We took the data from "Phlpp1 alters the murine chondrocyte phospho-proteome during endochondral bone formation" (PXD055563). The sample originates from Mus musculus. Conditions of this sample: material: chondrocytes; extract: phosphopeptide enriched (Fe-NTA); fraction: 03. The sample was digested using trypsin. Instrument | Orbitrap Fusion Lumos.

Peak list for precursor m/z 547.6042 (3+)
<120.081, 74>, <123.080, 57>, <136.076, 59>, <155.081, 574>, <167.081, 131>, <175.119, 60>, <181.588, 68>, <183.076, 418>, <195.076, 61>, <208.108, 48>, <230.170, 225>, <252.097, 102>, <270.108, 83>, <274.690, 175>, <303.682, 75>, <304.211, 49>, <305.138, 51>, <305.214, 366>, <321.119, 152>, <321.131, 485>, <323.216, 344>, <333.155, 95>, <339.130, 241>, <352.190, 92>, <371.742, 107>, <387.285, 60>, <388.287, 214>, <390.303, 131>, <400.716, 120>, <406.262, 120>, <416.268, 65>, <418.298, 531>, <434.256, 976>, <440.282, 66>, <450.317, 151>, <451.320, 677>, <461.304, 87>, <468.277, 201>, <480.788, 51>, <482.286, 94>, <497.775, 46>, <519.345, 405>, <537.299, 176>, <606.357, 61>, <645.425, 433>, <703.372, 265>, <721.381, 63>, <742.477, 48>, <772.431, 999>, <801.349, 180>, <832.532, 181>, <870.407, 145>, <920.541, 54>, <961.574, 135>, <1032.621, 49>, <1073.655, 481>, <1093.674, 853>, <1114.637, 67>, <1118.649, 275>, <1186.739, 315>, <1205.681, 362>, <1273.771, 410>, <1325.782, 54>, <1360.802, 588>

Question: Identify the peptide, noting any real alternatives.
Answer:
* [TMTpro]-YS[Phospho]PS[Phospho]PPPK[TMTpro]	0.99

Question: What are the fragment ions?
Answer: 136.08 imm(Y); 274.69 y2^2; 305.21 whole tag; 323.22 y3^2; 371.74 y4^2; 440.28 a1; 451.32 y1; 468.28 b1; 537.30 b2-H3PO4; 645.43 y3; 742.48 y4; 801.35 b4-H3PO4

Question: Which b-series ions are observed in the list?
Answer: b1.

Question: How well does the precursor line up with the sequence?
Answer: Against the calculated m/z of 547.6043, the error is -0.1 ppm.

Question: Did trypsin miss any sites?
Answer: Zero missed sites.